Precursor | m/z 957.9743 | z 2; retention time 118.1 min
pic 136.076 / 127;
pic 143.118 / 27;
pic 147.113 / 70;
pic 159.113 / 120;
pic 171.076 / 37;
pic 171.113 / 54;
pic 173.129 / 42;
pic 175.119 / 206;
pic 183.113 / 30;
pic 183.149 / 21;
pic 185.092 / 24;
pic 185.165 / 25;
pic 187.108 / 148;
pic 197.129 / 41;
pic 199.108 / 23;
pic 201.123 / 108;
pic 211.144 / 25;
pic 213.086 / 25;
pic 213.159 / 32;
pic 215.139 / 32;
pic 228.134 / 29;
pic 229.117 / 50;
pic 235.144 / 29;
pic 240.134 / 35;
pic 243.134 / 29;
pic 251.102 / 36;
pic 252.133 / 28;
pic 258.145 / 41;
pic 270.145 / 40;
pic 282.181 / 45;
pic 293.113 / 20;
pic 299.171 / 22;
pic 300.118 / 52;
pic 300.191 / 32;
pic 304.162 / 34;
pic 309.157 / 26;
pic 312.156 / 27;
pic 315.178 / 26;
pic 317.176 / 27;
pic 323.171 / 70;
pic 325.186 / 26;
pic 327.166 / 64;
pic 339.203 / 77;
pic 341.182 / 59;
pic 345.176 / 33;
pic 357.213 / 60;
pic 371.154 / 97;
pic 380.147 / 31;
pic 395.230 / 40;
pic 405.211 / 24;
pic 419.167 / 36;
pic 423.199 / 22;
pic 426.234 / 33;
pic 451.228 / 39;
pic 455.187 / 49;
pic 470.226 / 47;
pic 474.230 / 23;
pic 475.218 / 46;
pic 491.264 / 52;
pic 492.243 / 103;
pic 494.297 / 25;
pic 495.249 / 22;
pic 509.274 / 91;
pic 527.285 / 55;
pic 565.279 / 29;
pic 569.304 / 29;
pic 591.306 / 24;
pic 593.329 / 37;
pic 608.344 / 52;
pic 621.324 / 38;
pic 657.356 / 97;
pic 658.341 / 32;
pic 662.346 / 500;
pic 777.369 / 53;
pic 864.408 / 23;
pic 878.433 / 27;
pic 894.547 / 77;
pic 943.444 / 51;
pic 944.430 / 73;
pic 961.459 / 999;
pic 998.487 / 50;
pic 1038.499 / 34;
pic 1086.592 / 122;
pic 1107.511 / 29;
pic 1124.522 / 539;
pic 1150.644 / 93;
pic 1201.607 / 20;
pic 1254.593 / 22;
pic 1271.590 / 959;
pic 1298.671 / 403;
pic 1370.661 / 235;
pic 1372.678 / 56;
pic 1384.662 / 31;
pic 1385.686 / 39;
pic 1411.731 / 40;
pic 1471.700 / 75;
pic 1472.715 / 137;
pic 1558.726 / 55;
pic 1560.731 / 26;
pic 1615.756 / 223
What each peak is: 175.119 [y1]; 304.162 [y2]; 405.211 [y3]; 492.243 [y4]; 591.306 [y5]; 662.346 [y6]; 777.369 [y7]; 864.408 [y8]; 961.459 [y9]; 1124.522 [y10]; 1271.590 [y11]; 1370.661 [y12]; 1471.700 [y13]; 1558.726 [y14]; 1615.756 [y15]; 187.108 [b2]; 300.191 [b3]; 357.213 [b4]; 474.230 [y4-H2O]; 475.218 [y4-NH3]; 943.444 [y9-H2O]; 944.430 [y9-NH3]; 1107.511 [y10-NH3]; 282.181 [b3-H2O]; 339.203 [b4-H2O]; 426.234 [b5-H2O]; 527.285 [b6-H2O]; 159.113 [a2]; 143.118 [int(IG-CO)]; 171.113 [int(IG)]; 173.129 [int(TV-CO)]; 183.113 [int(TV-H2O)]; 185.092 [int(PS)]; 185.165 [int(VI-CO)]; 201.123 [int(TV)]; 213.159 [int(VI)]; 240.134 [int(IGS-H2O)]; 258.145 [int(IGS)]; 300.118 [int(PSD)]; 345.176 [int(GSTV)]; 371.154 [int(PSDA)]; 470.226 [int(PSDAV)]; 136.076 [Imm-Y]
Suggested sequence: SVIGSTVFYPSDAVSTER
How sure: 0.99
Mods: none
Formula: C84H131N21O30
Precursor mass error: -1.6 ppm
Bonds covered: 16 of 17
Neutral mass: 1913.934 Da

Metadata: This one is from Schistosoma mansoni. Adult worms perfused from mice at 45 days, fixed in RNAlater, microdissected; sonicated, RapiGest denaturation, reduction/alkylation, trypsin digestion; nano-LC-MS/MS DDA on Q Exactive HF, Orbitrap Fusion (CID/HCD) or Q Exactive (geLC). Proteins were subjected to digestion with trypsin.